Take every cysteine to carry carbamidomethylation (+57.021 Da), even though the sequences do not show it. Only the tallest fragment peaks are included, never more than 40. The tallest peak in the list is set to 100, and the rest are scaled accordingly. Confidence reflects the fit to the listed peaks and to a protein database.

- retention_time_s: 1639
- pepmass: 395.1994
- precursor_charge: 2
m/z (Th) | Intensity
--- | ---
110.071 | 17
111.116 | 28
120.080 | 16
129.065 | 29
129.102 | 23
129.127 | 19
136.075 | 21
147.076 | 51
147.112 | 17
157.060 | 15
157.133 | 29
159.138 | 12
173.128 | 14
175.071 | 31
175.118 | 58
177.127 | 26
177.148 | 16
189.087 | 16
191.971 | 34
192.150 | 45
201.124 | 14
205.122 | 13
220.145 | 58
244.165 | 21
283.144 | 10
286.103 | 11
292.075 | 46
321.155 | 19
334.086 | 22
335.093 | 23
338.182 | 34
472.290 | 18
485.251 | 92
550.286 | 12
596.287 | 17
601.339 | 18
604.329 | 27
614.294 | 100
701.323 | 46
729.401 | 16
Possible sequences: no confident match
Precursor neutral mass: 788.384 Da

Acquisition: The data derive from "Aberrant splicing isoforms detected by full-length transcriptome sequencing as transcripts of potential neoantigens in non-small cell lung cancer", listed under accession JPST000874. The specimen is from Homo sapiens. Proteolysis: trypsin. Mass spectrometer: Orbitrap Fusion Lumos.